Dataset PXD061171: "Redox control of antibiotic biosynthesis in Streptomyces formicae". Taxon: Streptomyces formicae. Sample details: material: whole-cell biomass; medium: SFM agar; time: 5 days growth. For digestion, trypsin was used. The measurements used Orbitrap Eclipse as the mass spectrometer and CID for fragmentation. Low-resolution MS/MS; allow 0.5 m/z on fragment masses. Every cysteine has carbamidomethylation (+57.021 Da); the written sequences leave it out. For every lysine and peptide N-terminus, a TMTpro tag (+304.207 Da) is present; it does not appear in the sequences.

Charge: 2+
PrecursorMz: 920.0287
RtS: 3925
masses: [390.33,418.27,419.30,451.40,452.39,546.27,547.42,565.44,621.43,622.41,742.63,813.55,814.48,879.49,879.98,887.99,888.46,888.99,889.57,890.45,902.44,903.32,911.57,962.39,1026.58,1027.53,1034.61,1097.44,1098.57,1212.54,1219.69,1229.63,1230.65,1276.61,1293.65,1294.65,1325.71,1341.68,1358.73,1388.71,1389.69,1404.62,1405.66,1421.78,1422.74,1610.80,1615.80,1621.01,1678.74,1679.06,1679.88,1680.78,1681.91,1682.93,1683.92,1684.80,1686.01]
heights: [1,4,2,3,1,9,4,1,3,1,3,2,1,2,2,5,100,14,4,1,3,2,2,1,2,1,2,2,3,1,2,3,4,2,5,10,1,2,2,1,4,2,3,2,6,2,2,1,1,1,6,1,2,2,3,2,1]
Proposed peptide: IQPVAM[+15.9949]EEGLK
Est. probability: 0.85
Runners-up: n/a
Molecular formula: C69[13C]14H141N15[15N]4O24S
Mass error: -2.2 ppm
Explained intensity: 14%
From protein: Elongation factor Tu (tuf, A0A291QDM5)
Measured neutral mass: 1838.043 Da
Termini: one end was not made by the enzyme
Residues the ladder does not order: P3-V4, G9-L10
Annotated peaks:
b1+ 418.27
y1+ 451.40
y1+ isotope 452.39
b2+ 546.27
y3+ 621.43
y3+ isotope 622.41
b4+ 742.63
b5+ 813.55
b5+ isotope 814.48
y5+ 879.49
y9-NH3+ 1276.61
y9+ 1293.65